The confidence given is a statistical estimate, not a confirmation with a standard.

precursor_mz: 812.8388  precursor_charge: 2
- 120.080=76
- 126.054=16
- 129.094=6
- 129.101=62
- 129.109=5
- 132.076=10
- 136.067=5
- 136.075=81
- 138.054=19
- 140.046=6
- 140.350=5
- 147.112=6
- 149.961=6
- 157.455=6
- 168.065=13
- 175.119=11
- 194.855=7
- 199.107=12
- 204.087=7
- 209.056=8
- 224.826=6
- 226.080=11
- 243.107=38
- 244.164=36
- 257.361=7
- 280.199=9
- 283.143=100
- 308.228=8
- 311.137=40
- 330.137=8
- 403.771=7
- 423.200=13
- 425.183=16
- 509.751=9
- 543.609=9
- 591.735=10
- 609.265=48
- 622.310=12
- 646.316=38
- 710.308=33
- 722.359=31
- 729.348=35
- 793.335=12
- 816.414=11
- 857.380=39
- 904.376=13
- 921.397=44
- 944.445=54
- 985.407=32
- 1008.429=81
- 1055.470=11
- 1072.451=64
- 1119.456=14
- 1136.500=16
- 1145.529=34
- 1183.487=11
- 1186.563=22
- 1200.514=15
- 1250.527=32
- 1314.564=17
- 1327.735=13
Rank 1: FYNQSQM[+15.9949]TGEM[+15.9949]TR, probability 99%
Error: -1.7 ppm; Share of listed intensity explained: 43%; Bond coverage: 8 of 12; Observed mass: 1623.663 Da
Peak identities: 120.080: Imm-F; 136.075: Imm-Y; 175.119: y(1); 283.143: a(2); 311.137: b(2); 423.200: y(3); 425.183: b(3); 609.265: y(5); 646.316: y(6)-CH4SO; 710.308: y(6); 985.407: y(8); 1072.451: y(9); 1136.500: y(10)-CH4SO; 1183.487: y(10)-NH3; 1200.514: y(10); 1314.564: y(11)

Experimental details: Origin (species): Mytilus edulis. Peptides were generated by digestion with trypsin. Analysis was carried out on Q Exactive.